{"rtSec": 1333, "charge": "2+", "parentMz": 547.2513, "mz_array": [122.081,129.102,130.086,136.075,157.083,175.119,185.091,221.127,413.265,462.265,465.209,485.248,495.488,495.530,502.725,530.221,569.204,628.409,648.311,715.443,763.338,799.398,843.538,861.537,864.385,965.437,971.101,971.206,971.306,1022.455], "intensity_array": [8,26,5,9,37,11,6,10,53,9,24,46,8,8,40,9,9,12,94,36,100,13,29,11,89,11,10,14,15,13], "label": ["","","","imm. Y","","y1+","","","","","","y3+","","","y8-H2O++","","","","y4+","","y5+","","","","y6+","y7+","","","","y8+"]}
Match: AGTTDYFYR - 0.99
PTMs: none; Formula: C50H68N12O16; Calculated monoisotopic mass: 1092.4876 Da; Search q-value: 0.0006; Protein: Uncharacterized protein (SS50377_15573, V6LLE5); Protein positions: 1138-1146; Protein's organism: Spironucleus salmonicida; Order not fixed by the main ion series: F7-Y8

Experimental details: The sample is from Spironucleus salmonicida. Sample details: extract: native anti-HA co-immunoprecipitation eluate. Digestion enzyme: trypsin. Instrument: Orbitrap Fusion Lumos.